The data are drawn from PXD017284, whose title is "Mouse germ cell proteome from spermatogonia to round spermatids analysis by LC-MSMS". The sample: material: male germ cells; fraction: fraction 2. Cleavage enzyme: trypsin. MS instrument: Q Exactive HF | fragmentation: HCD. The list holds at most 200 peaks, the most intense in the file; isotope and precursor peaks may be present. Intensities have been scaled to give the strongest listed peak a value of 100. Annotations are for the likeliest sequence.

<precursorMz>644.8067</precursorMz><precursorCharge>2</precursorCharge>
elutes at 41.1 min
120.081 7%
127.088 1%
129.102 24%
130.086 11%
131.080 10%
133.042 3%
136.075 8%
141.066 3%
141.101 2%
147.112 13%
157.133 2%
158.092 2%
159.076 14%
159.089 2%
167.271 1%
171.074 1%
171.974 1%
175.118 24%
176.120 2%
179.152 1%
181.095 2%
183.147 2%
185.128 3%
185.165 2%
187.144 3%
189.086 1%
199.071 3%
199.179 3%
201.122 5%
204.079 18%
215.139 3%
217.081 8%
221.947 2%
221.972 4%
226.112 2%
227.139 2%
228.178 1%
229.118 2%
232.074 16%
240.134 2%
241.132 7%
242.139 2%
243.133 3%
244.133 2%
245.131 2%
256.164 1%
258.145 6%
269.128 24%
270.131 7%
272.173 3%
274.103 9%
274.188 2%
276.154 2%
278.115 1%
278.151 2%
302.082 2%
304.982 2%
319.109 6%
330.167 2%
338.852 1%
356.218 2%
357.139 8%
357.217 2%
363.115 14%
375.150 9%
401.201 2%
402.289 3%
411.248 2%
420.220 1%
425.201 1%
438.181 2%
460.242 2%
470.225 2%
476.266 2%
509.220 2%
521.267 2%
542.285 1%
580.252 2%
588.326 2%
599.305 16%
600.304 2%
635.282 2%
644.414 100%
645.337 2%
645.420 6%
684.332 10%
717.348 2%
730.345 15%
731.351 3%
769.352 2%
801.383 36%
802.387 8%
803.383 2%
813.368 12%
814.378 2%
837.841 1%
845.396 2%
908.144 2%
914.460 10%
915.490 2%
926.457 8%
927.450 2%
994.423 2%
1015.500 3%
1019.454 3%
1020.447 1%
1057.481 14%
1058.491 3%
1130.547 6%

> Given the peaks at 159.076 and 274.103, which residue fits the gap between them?
The difference is 115.027, which corresponds to aspartate (D), residue mass 115.027.

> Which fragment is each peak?
175.118 [y_1 +R], 274.188 [y_2 +V], 411.248 [y_3 +H], 542.285 [y_4 +M], 599.305 [y_5 +G], 730.345 [y_6 +M], 801.383 [y_7 +A], 401.201 [y_7++], 914.460 [y_8 +L], 1015.500 [y_9 +T], 1130.547 [y_10 +D], 159.076 [b_2 +SA], 274.103 [b_3 +D], 375.150 [b_4 +T], 158.092 [y_1-NH3], 141.066 [b_2-H2O], 357.139 [b_4-H2O], 470.225 [b_5-H2O], 131.080 [a_2], 330.167 [internal-DTL], 176.120 [y_1 isotope], 600.304 [y_5 isotope], 731.351 [y_6 isotope], 802.387 [y_7 isotope]

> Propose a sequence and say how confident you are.
SADTLAMGMHVR [0.99]
Likely interfering peptide: C(cam)AMLEYTTGSR [z=2] - 232.074 [b_2], 363.115 [b_3], 420.220 [y_4], 521.267 [y_5], 684.332 [y_6], 813.368 [y_7], 926.457 [y_8]